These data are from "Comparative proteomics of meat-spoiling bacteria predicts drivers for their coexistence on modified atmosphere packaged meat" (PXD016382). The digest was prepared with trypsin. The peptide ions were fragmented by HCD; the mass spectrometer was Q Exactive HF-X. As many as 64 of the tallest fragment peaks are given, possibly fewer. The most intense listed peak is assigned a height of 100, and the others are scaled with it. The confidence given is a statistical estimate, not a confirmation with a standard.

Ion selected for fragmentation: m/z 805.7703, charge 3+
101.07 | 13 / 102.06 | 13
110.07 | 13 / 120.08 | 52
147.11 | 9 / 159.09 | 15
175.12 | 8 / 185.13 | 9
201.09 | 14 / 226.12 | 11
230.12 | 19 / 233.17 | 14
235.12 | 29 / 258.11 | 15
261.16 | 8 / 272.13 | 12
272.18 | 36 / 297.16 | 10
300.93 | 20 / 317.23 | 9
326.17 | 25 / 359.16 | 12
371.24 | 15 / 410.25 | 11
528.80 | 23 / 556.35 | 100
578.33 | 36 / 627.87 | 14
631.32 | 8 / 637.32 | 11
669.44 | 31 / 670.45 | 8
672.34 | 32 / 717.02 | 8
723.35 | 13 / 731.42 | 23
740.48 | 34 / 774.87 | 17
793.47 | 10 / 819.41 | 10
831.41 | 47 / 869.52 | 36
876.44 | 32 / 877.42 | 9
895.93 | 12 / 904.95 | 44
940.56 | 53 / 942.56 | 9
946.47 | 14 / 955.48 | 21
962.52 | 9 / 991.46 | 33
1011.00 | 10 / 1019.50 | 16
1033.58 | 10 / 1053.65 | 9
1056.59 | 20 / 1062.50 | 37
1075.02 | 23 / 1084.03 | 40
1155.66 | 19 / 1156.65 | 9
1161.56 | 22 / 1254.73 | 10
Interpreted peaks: 175.12 is y1 +R, 272.18 is y2 +P, 371.24 is y3 +V, 672.34 is y6 +GED, 819.41 is y7 +F, 876.44 is y8 +G, 991.46 is y9 +D, 1062.50 is y10 +A, 1161.56 is y11 +V, 731.42 is b6, 1056.59 is b9 +PID, 528.80 is b9++, 1155.66 is b10 +V, 578.33 is b10++, 1254.73 is b11 +V, 627.87 is b11++, 326.17 is int PID, 102.06 is E immonium, 120.08 is F immonium
Candidate: GVK[Carbamidomethyl]FLEPIDVVVADGFGEDVPR
Est. probability: 35%
Runners-up: [Carbamidomethyl]-GVKFLEPIDVVVADGFGEDVPR (prob. 20%); GVKFLE[Carbamidomethyl]PIDVVVADGFGEDVPR (prob. 10%)
The site of the modification is ambiguous.